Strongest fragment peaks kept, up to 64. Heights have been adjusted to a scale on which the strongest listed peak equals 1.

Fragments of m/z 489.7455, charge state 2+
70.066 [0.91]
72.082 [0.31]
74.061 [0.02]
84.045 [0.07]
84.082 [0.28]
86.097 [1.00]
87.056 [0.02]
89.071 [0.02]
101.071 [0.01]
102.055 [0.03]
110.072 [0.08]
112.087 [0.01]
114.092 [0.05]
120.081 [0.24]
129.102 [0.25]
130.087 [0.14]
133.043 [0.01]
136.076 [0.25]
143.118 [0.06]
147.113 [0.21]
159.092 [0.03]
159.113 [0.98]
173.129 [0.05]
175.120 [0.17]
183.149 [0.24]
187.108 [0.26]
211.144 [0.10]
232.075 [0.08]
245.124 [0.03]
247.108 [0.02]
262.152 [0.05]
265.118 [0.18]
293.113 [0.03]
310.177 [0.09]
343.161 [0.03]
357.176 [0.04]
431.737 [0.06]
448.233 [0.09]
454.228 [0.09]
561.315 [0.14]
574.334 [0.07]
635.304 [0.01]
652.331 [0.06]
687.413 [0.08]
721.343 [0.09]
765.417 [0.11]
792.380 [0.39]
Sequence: SVAC[Carbamidomethyl]LWSR, high
Modified residues: carbamidomethylation on C4
Formula: C42H67N13O12S
Explained intensity: 48%
Peaks accounted for:
70.066 [0.91] "?"
72.082 [0.31] "imm. V"
74.061 [0.02] "?"
84.045 [0.07] "?"
84.082 [0.28] "?"
86.097 [1.00] "imm. L/I"
87.056 [0.02] "?"
89.071 [0.02] "?"
101.071 [0.01] "?"
102.055 [0.03] "?"
110.072 [0.08] "?"
112.087 [0.01] "imm. R-NH3"
114.092 [0.05] "?"
120.081 [0.24] "?"
129.102 [0.25] "?"
130.087 [0.14] "?"
133.043 [0.01] "imm. C(cam)"
136.076 [0.25] "?"
143.118 [0.06] "?"
147.113 [0.21] "?"
159.092 [0.03] "imm. W"
159.113 [0.98] "a2"
173.129 [0.05] "?"
175.120 [0.17] "y1"
183.149 [0.24] "?"
187.108 [0.26] "b2"
211.144 [0.10] "?"
232.075 [0.08] "internal AC[Carbamidomethyl]"
245.124 [0.03] "y2-NH3"
247.108 [0.02] "?"
262.152 [0.05] "y2"
265.118 [0.18] "?"
293.113 [0.03] "?"
310.177 [0.09] "?"
343.161 [0.03] "?"
357.176 [0.04] "?"
431.737 [0.06] "?"
448.233 [0.09] "y3"
454.228 [0.09] "?"
561.315 [0.14] "y4"
574.334 [0.07] "?"
635.304 [0.01] "?"
652.331 [0.06] "?"
687.413 [0.08] "?"
721.343 [0.09] "y5"
765.417 [0.11] "?"
792.380 [0.39] "y6"

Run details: Sample from Arabidopsis thaliana. Sample conditions: strain: Col-0; material: roots; treatment: naphthyl acetic acid; dose: 5 µM; time: 3 days after treatment (17 days growth); medium: 0.3x Murashige and Skoog, 1% sucrose, liquid; extract: anti-GFP co-immunoprecipitation of crosslinked microsomes. Proteolytic enzyme: trypsin. Mass spectrometer used: Q Exactive.